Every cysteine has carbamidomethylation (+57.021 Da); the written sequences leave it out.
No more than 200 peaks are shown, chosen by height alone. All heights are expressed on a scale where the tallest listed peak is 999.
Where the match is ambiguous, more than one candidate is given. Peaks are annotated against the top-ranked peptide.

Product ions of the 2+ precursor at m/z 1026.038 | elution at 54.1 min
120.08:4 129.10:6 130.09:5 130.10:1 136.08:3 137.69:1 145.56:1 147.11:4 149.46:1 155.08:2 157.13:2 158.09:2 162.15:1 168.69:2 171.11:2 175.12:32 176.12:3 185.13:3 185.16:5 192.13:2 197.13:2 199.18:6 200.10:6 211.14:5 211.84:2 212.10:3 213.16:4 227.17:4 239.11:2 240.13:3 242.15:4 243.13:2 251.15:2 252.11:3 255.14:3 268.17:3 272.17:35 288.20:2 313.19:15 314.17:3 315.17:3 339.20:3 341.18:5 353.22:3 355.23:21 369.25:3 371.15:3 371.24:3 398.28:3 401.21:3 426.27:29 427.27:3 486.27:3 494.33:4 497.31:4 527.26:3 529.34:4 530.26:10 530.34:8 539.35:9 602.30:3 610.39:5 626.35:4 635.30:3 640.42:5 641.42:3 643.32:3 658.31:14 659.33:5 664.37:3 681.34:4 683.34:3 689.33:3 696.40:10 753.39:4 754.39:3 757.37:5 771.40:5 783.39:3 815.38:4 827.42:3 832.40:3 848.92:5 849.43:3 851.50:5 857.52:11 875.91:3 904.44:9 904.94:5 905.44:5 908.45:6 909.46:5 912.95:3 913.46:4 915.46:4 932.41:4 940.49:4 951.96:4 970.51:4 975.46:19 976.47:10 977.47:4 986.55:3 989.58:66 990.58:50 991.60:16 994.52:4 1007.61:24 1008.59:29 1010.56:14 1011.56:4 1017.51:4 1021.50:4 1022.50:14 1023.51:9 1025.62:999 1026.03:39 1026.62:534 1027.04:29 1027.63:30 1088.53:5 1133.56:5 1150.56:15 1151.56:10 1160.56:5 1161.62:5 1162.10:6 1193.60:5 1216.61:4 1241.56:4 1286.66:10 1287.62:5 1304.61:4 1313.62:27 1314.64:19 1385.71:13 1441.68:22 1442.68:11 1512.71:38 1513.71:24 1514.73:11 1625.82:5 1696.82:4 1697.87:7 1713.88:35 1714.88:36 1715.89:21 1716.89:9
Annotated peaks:
136.08: imm. Y
158.09: y1-NH3+
175.12: y1+
176.12: y1+ 13C
199.18: a2+
227.17: b2+
255.14: y2-NH3+
272.17: y2+
313.19: int. LQA
355.23: b3+
398.28: a4+
401.21: y3+
426.27: b4+
427.27: b4+ 13C
530.26: y4+
539.35: b5+
610.39: b6+
658.31: y5+
753.39: y6-H2O+
771.40: y6+
848.92: y14++
904.44: y15-NH3++
904.94: y15-NH3++ 13C
905.44: y15-NH3++ 13C2
908.45: y7+
909.46: y7+ 13C
912.95: y15++
913.46: y15++ 13C
1017.51: p-NH3++
1022.50: y8+
1023.51: y8+ 13C
1150.56: y9+
1151.56: y9+ 13C
1313.62: y10+
1441.68: y11+
1442.68: y11+ 13C
1512.71: y12+
1513.71: y12+ 13C
1625.82: y13+
1696.82: y14+
Top candidate: LLQALAQYQNHLQEQ[Deamidated]PR (99%)
PTMs: deamidation on Q15
Bonds covered: 15 of 16
Protein match: Myb-binding protein 1A (MYBBP1A, Q9BQG0)
Residues: 162-178
Organism: Homo sapiens
Measured neutral mass: 2050.061 Da

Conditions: organism=Homo sapiens. Recorded for this sample: run type: fraction series; strain: HEK293; material: cells; dose: 1 mg peptide; fraction: 04. Proteins were subjected to digestion with trypsin. Precursors were fragmented using HCD.